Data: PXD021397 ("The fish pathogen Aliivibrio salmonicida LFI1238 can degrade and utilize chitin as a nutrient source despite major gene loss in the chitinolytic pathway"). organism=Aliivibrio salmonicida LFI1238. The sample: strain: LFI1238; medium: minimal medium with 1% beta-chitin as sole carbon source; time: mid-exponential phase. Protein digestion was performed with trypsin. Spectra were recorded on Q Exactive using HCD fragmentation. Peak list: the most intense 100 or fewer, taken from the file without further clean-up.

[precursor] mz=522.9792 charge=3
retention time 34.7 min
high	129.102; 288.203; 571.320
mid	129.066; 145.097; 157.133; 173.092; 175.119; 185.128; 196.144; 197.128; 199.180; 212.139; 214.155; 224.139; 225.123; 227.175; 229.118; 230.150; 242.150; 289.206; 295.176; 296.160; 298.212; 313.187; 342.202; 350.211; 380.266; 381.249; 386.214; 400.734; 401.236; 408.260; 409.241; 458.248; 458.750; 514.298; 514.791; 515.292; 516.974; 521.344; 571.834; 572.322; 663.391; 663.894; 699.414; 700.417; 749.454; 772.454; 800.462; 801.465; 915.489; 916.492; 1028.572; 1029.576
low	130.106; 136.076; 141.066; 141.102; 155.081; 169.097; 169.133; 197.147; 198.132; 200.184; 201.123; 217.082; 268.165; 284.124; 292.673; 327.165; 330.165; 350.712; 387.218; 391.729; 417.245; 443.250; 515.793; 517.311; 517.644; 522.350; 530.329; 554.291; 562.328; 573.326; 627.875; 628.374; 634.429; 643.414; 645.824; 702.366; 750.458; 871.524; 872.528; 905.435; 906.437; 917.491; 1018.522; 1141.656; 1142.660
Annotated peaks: GP internal (155.081); LA-28 internal (157.133); y1 (175.119); LA internal (185.128); IL-28 internal (199.180); IL-28 internal+i (200.184); LD-28 internal (201.123); TK-18 internal (212.139); a2 (214.155); DT internal (217.082); b2-18 (224.139); b2-17 (225.123); IL internal (227.175); LD internal (229.118); TK internal (230.150); b2 (242.150); GPE internal (284.124); y2 (288.203); y2+i (289.206); b3-18 (295.176); b3-17 (296.160); LAI internal (298.212); b3 (313.187); LDT internal (330.165); LLD internal (342.202); y6(2+) (350.211); y6(2+)+i (350.712); y7-18(2+) (391.729); y7(2+) (400.734); y7(2+)+i (401.236); b4-18 (408.260); b4-17 (409.241); y3 (417.245); LLDT internal (443.250); y8(2+) (458.248); y8(2+)+i (458.750); y4 (514.298); y9(2+) (514.791); y9(2+)+i (515.292); y9(2+)+2i (515.793); p-18(3+) (516.974); p-18(3+)+i (517.311); p-18(3+)+2i (517.644); b5-18 (521.344); b5-18+i (522.350); y5-17 (554.291); y10-18(2+) (562.328); y5 (571.320); y5+i (572.322); y5+2i (573.326); y11(2+) (627.875); y11(2+)+i (628.374); b6-18 (634.429); y12(2+) (663.391); y12(2+)+i (663.894); y6 (699.414); y6+i (700.417); b7-18 (749.454); b7-18+i (750.458); y7 (800.462); y7+i (801.465); y8 (915.489); y8+i (916.492); y8+2i (917.491); y9 (1028.572); y9+i (1029.576); y10 (1141.656); y10+i (1142.660)
Sequence: QLAILLDTKGPEIR
How sure: firm, 99%
Chemical formula: C70H123N19O21 | Mass error: +1.1 ppm | Share of listed intensity explained: 75% | Bonds covered: 12 of 13 | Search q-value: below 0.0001 | Protein: Pyruvate kinase (pykF, B6EM22)